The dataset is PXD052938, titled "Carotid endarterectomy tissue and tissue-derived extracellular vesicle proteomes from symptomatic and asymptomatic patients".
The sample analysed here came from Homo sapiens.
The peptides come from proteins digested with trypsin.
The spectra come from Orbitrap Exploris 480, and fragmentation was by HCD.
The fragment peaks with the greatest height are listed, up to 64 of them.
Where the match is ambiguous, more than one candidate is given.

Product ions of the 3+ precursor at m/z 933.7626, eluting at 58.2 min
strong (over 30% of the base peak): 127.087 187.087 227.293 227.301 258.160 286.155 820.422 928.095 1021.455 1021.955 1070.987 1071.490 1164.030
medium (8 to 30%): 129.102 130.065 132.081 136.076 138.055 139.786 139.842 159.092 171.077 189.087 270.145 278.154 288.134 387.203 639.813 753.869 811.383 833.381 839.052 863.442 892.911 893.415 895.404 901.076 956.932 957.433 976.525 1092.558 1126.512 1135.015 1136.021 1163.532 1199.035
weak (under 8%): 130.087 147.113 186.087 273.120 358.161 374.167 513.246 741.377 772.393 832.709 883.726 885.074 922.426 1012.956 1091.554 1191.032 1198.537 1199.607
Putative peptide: VWTSGQVEEYDLDADDINSRVEMK
Reliability: 0.99
PTMs: none
Formula: C119H183N31O45S
Monoisotopic mass: 2798.2705 Da
Precursor error: -1.6 ppm
Intensity explained: 46%
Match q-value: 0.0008
Protein match: Aquaporin-1 (AQP1, P29972)
Location: 244-267
Taxon: Homo sapiens
Neutral mass: 2798.266 Da
Peak annotations: y1-H2O (129.10) | y1-NH3 (130.09) | immonium Y (136.08) | y1 (147.11) | immonium W (159.09) | a2 (258.16) | internal SGQ (273.12) | y2 (278.15) | b2 (286.16) | internal VEE (358.16) | internal TSGQ (374.17) | b3 (387.20) | b5-H2O (513.25) | y7 (863.44) | p-NH3³⁺ (928.10) | y16²⁺ (956.93) | y8 (976.53) | y17²⁺ (1021.46) | y17²⁺ isotope (1021.96) | y18²⁺ (1070.99) | y18²⁺ isotope (1071.49) | y9 (1091.55) | y19-NH3²⁺ (1126.51) | y19²⁺ (1135.02) | y20²⁺ (1163.53) | y21-NH3²⁺ (1198.54) | y21-NH3²⁺ isotope (1199.04)